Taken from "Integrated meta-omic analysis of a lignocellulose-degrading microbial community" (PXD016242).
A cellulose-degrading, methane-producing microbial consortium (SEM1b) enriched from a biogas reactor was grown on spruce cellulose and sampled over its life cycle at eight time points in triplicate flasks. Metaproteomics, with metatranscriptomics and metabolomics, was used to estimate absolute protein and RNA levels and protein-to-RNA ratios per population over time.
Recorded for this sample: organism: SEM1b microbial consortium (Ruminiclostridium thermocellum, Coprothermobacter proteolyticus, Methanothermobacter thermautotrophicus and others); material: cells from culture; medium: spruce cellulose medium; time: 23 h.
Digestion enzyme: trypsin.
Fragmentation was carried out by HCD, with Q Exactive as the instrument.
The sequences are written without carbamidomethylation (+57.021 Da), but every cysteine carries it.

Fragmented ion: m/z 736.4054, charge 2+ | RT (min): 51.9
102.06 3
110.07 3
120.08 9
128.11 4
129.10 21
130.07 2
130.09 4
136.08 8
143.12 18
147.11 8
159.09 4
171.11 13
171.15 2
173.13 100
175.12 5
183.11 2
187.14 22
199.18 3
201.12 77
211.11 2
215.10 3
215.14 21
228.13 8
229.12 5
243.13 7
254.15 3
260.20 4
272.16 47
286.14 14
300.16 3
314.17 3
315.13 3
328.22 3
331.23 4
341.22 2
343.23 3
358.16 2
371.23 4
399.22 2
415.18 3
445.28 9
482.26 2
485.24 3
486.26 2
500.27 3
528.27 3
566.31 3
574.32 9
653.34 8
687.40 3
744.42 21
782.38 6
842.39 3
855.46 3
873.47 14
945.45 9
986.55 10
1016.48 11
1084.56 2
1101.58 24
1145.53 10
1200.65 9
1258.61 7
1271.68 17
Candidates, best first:
- TVAVN[Deamidated]LEGIENALK, probability 99%
PTMs: deamidation on N5 | Elemental formula: C64H110N16O23 | Theoretical neutral mass: 1470.7930 Da | Bonds covered: 12 of 13 | From protein: Methyl-coenzyme M reductase I subunit beta (mcrB, O27236) | Residues: 45-58 | Protein's organism: Methanothermobacter thermautotrophicus | Measured neutral mass: 1470.796 Da | Order not fixed by the main ion series: T1-V2
What each peak is: Imm-E 102.06; y1-H2O 129.10; y1-NH3 130.09; VA-CO internal 143.12; y1 147.11; VA internal 171.11; a2 173.13; b2-H2O 183.11; b2 201.12; VN[Deamidated] internal 215.10; LE-CO internal 215.14; N[Deamidated]L internal 229.12; LE internal 243.13; b3-H2O 254.15; y2 260.20; b3 272.16; AVN[Deamidated] internal 286.14; LEG internal 300.16; ENA internal 315.13; y3 331.23; a4 343.23; N[Deamidated]LE internal 358.16; b4 371.23; AVN[Deamidated]L internal 399.22; N[Deamidated]LEG internal 415.18; y4 445.28; b5 486.26; y5 574.32; y6 687.40; y7 744.42; y8-H2O 855.46; y8 873.47; y9 986.55; y10-NH3 1084.56; y10 1101.58; y11 1200.65; y12 1271.68